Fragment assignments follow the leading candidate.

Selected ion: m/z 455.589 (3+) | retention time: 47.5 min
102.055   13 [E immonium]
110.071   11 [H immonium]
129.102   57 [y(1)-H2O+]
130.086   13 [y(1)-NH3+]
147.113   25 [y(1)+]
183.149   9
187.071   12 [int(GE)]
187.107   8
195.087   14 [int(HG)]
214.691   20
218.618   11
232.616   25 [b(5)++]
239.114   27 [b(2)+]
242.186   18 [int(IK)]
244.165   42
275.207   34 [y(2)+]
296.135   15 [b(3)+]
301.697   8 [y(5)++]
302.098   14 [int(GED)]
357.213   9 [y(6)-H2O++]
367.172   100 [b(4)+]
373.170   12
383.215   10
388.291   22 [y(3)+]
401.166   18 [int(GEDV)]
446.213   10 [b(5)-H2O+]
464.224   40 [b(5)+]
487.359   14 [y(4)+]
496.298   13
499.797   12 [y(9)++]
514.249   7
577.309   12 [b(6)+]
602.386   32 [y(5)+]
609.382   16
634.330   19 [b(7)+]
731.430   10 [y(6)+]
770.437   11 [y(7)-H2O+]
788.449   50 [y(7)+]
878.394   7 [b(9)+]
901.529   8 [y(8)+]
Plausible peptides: {"THGAPLGEDVIKK": 0.99}
Modifications: none
Molecular formula: C60H101N17O19
Intensity explained: 82%
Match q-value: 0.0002
Protein: Transketolase (tkt, B9L6S7)
Observed mass: 1363.745 Da

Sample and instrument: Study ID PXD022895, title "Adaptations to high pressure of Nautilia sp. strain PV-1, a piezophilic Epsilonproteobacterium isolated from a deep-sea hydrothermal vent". Organism of origin: Nautilia sp. PV-1. Recorded for this sample: strain: PV-1; material: cells; genome: NZ_CP026530. Cleavage enzyme: trypsin. Instrument: Q Exactive HF.